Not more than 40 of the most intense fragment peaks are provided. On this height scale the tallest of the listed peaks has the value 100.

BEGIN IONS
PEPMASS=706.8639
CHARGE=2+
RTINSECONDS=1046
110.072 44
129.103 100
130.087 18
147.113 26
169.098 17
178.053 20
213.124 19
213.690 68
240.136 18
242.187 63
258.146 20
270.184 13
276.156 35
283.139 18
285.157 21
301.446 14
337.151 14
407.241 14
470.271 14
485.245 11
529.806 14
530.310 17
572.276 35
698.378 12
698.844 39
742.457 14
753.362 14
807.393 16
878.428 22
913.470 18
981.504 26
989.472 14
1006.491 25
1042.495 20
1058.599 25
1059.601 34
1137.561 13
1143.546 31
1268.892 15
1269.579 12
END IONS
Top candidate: [Carbamidomethyl]-VLHQAVMSVDEK (0.60)
Peak assignments:
110.072	Imm-H
129.103	a1+
130.087	y1-NH3+
147.113	y1+
242.187	a2+
258.146	y2-H2O+
270.184	b2+
276.156	y2+
407.241	b3+
572.276	y10++
807.393	y7+
878.428	y8+
989.472	y9-NH3+
1006.491	y9+
1137.561	b10+
1143.546	y10+

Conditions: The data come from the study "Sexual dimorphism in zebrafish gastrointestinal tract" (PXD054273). The sample was prepared from Danio rerio. Experimental condition: material: gastrointestinal tract. Proteins were cut into peptides with trypsin. Recorded with HCD fragmentation (instrument: Q Exactive HF).